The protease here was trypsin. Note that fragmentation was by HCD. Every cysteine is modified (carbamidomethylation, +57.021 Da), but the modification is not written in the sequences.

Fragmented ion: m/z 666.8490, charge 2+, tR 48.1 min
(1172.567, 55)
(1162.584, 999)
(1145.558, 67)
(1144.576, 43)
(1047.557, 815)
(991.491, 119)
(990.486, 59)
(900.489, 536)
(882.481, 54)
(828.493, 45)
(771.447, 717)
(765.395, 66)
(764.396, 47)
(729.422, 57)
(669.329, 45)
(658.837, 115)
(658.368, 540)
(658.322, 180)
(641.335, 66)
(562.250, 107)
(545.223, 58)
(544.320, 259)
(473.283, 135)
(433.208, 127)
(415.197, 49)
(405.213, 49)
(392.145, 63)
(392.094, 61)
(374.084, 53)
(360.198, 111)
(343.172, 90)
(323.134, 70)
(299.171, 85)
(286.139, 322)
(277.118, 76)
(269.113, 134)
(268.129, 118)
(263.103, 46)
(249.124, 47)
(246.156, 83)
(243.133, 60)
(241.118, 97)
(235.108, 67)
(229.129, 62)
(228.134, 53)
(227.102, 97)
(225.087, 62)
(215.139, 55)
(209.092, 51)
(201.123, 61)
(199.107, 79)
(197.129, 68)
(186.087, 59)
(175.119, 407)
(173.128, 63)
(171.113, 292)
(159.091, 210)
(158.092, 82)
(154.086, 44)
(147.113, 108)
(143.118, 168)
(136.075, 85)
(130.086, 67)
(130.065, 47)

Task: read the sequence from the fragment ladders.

For precursor m/z 666.8490 and charge 2+: neutral mass 1331.683 Da.

y ladder (C-terminus first), start = water + proton (19.018):
y1 175.119: +156.101 = R
y2 246.156: +71.037 = A
y3 360.198: +114.042 = N
y4 473.283: +113.085 = L/I
y5 544.320: +71.037 = A
y6 658.368: +114.048 = N
y7 771.447: +113.079 = L/I
y8 900.489: +129.042 = E
y9 1047.557: +147.068 = F
y10 1162.584: +115.027 = D
Interval from the last y ion to the full peptide (MH+): 170.11 = perhaps A + V, or G + L/I (order unknown)

Start at 1.007 (a proton) and follow the b series from the N-terminus:
b? 171.113: +170.106 = perhaps A + V, or G + L/I (order unknown)
b? 286.139: +115.026 = D
b? 433.208: +147.069 = F
b? 562.250: +129.042 = E

Putting the steps together: (170.106 Da)DFELNALNAR. This is not a full sequence. L = Leu or Ile.

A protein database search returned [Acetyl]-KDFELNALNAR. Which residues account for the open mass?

- [Acetyl]-K: calculated 170.106, observed 170.106
The whole peptide comes to 1331.683 Da, against 1331.683 measured.

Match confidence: almost certain
Peak annotations: 1162.584: y10, 1047.557: y9, 771.447: y7, 658.368: y6, 900.489: y8, 175.119: y1, 286.139: b2, 171.113: b1, 544.320: y5, 143.118: a1, 473.283: y4, 269.113: b2-NH3, 433.208: b3, 268.129: b2-H2O, 360.198: y3, 562.250: b4, 343.172: y3-NH3, 299.171: LNA internal, 246.156: y2, 158.092: y1-NH3, 277.118: FE internal, 1145.558: y10-NH3, 235.108: DF-CO internal, 641.335: y6-NH3, 392.145: DFE internal, 229.129: y2-NH3, 243.133: EL internal, 186.087: NA internal, 545.223: b4-NH3, 215.139: EL-CO internal, 882.481: y8-H2O, 228.134: LN internal, 415.197: b3-H2O, 405.213: a3, 249.124: FE-CO internal, 263.103: DF internal, 1144.576: y10-H2O